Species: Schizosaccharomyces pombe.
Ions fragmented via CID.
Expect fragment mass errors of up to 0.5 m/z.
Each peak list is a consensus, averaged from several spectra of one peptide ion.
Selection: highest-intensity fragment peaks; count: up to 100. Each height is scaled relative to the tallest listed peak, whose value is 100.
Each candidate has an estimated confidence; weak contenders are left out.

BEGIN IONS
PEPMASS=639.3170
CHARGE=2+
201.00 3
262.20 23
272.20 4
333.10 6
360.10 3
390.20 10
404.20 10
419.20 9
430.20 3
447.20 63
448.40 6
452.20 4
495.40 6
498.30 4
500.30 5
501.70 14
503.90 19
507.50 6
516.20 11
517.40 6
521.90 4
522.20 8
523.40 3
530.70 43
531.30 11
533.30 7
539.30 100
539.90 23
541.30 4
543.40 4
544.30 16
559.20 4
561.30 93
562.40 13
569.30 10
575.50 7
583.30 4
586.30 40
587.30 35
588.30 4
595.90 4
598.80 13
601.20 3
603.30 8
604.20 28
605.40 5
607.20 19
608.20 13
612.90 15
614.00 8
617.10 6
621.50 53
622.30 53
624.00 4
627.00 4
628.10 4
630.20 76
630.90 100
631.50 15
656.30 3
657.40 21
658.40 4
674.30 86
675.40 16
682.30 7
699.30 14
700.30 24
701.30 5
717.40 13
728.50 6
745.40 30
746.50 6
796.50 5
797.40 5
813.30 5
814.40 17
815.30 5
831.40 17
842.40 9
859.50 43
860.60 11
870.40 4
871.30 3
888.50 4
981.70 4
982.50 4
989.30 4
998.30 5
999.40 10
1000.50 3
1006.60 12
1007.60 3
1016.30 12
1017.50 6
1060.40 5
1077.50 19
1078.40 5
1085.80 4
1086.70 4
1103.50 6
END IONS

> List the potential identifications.
SIAM(+15.99)NALNGQSR
Assignment confidence: 99%

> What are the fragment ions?
262.20 = y_2 | 272.20 = b_3 | 390.20 = y_3 | 419.20 = b_4 | 447.20 = y_4 | 448.40 = y_4 isotope | 503.90 = y_9++ | 516.20 = b_5-NH3 | 533.30 = b_5 | 539.30 = y_10++ | 544.30 = y_5-NH3 | 561.30 = y_5 | 562.40 = y_5 isotope | 586.30 = b_6-H2O | 604.20 = b_6 | 630.20 = precursor-H2O++ | 656.30 = y_6-H2O | 674.30 = y_6 | 675.40 = y_6 isotope | 699.30 = b_7-H2O | 700.30 = b_7-NH3 | 701.30 = b_7-NH3 isotope | 717.40 = b_7 | 745.40 = y_7 | 746.50 = y_7 isotope | 813.30 = b_8-H2O | 814.40 = b_8-NH3 | 815.30 = b_8-NH3 isotope | 831.40 = b_8 | 842.40 = y_8-NH3 | 859.50 = y_8 | 860.60 = y_8 isotope | 870.40 = b_9-H2O | 888.50 = b_9 | 999.40 = b_10-NH3 | 1000.50 = b_10-NH3 isotope | 1006.60 = y_9 | 1007.60 = y_9 isotope | 1077.50 = y_10 | 1078.40 = y_10 isotope | 1103.50 = b_11

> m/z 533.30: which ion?
That's b_5 at m/z 533.30, in other words the first 5 residues (SIAMN), charge 1+.

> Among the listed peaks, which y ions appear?
y2, y3, y4, y5, y6, y7, y8, y9 and y10.

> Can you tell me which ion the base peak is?
The ion observed at m/z 539.30 is y_10++. It represents the last 10 residues (AMNALNGQSR), charge 2+.

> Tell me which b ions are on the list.
b3, b4, b5, b6, b7, b8, b9 and b11.